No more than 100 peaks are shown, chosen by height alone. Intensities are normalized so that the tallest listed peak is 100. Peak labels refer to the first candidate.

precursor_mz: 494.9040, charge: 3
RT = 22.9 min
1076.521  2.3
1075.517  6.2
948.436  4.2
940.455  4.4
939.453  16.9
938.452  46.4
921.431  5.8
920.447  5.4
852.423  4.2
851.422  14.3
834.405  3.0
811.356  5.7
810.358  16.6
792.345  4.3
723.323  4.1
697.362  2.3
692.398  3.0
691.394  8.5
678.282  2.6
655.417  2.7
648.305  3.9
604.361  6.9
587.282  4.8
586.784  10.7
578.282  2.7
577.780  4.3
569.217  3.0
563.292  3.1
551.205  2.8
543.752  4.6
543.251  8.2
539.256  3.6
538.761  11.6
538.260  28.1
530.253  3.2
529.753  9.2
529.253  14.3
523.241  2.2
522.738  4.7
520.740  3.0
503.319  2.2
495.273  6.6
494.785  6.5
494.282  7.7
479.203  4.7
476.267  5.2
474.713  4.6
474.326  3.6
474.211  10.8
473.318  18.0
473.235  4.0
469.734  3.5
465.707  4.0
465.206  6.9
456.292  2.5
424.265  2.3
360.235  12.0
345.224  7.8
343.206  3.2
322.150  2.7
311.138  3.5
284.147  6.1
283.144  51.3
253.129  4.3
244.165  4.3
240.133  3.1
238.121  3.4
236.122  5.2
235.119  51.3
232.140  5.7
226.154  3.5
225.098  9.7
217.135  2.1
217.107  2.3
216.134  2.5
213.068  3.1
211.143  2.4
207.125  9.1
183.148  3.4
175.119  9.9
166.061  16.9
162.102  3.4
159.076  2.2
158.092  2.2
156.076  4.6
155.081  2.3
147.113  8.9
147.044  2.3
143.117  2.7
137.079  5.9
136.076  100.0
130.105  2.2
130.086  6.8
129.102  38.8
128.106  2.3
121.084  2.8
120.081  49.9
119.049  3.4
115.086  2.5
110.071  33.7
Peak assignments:
immonium H 110.071
immonium F 120.081
immonium F isotope 121.084
y1-H2O 129.102
y1-NH3 130.086
y1-H2O isotope 130.105
immonium Y 136.076
immonium Y isotope 137.079
y1 147.113
PH-CO internal 207.125
HS internal 225.098
PH internal 235.119
PH internal isotope 236.122
a2 283.144
a2 isotope 284.147
b2 311.138
PHS internal 322.150
y3-NH3 343.206
y3 360.235
y4-NH3 456.292
y8²⁺ 469.734
y4 473.318
y4 isotope 474.326
y9-H2O²⁺ 529.253
y9-H2O²⁺ isotope 529.753
y9-H2O²⁺ 2nd isotope 530.253
y9²⁺ 538.260
y9²⁺ isotope 538.761
PHSC[Carbamidomethyl]S internal 569.217
y10-H2O²⁺ 577.780
y10-H2O²⁺ isotope 578.282
y10²⁺ 586.784
y10²⁺ isotope 587.282
y5 604.361
y6 691.394
y6 isotope 692.398
y7-NH3 834.405
y7 851.422
y7 isotope 852.423
y8-H2O 920.447
y8-NH3 921.431
y8 938.452
y8 isotope 939.453
y8 2nd isotope 940.455
y9 1075.517
y9 isotope 1076.521
Ranked matches:
1. YFPHSC[Carbamidomethyl]SMLGRK | secure
Mods: carbamidomethylation on C6; Molecular formula: C65H99N19O17S2; Monoisotopic mass: 1481.6908 Da; Explained intensity: 73%; Bonds covered: 9 of 11; Neutral mass: 1481.690 Da; Stretches of unproven order: Y1-F2, G10-R11

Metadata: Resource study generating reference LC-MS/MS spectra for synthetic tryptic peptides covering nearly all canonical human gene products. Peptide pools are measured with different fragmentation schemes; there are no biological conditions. The sample: run type: standard. Spectra were acquired by HCD fragmentation. These are synthetic peptides, not a digest.